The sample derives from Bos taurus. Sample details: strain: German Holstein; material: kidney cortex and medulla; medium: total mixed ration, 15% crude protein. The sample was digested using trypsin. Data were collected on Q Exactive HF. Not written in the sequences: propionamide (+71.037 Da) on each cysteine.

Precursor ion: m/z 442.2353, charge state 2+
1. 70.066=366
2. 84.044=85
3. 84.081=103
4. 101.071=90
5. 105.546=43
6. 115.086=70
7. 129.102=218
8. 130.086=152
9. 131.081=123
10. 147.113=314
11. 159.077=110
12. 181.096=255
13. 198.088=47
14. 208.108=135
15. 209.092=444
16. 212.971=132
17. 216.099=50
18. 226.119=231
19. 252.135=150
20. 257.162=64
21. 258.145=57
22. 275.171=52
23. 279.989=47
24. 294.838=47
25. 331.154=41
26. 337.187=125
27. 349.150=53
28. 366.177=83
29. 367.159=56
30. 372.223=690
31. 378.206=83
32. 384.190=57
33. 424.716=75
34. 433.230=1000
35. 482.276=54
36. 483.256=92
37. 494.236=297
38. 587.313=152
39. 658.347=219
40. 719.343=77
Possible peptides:
1. QPASQPQK [0.99]
Modified residues: none
Share of listed intensity explained: 83%
Cleavages seen: 7 of 7
Protein match: MICOS complex subunit MIC60 (IMMT, F1MXX0)
Protein positions: 123-130
Species: Bos taurus
Matched peaks: precursor-18(2+) 433.230, y3 372.223, b2-17 209.092, immonium P 70.066, y1 147.113, b5-18 494.236, b2 226.119, y6 658.347, y1-18 129.102, y1-17 130.086, y5 587.313, b2-18 208.108, internal AS-28 131.081, internal AS 159.077, immonium K-17 84.081, y4-17 483.256, a1 101.071, immonium Q-17 84.044, b4-18 366.177, y7(2+) 378.206, b7-18 719.343, y2-18 257.162, b4 384.190, y2-17 258.145, b4-17 367.159, y2 275.171, internal SQ 216.099, internal SQ-18 198.088